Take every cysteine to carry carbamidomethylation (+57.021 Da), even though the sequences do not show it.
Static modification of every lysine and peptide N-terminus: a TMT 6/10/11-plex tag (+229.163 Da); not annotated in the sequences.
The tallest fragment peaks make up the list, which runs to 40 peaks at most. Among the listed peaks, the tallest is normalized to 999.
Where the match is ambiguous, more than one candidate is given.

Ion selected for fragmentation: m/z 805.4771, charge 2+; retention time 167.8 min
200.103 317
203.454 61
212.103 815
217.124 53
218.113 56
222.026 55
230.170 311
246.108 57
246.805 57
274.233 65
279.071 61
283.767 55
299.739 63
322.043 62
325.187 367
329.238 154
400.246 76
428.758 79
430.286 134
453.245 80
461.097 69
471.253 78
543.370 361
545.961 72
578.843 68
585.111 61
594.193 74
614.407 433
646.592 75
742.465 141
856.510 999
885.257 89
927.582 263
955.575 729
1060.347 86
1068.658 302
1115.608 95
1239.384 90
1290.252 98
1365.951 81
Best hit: VTIAQGGVLPNIQA
Estimated confidence: confident, 99%
Modified residues: only the fixed ones; Formula: C69[13C]4H125N18[15N]O21; Monoisotopic mass: 1608.9402 Da; Bond coverage: 9 of 13; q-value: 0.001; Neutral mass: 1608.940 Da; Termini: one end was not made by the enzyme
Fragment ions: 200.103 is y2-H2O+; 212.103 is int. PN; 218.113 is y2+; 230.170 is intact tag; 325.187 is int. LPN; 329.238 is b1+; 430.286 is b2+; 453.245 is int. PNIQ; 543.370 is b3+; 614.407 is b4+; 742.465 is b5+; 856.510 is b7+; 927.582 is a8+; 955.575 is b8+; 1068.658 is b9+

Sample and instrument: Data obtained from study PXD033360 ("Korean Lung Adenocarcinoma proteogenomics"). Sampled organism(s): Homo sapiens. Experimental condition: material: lung tissue; clinical group: never-smoker lung adenocarcinoma without EGFR or ALK alteration; extract: tryptic peptides, high-pH reversed-phase fraction, global proteome; fraction: 11. Digestion enzyme: trypsin. Instrument and fragmentation method: Q Exactive, HCD.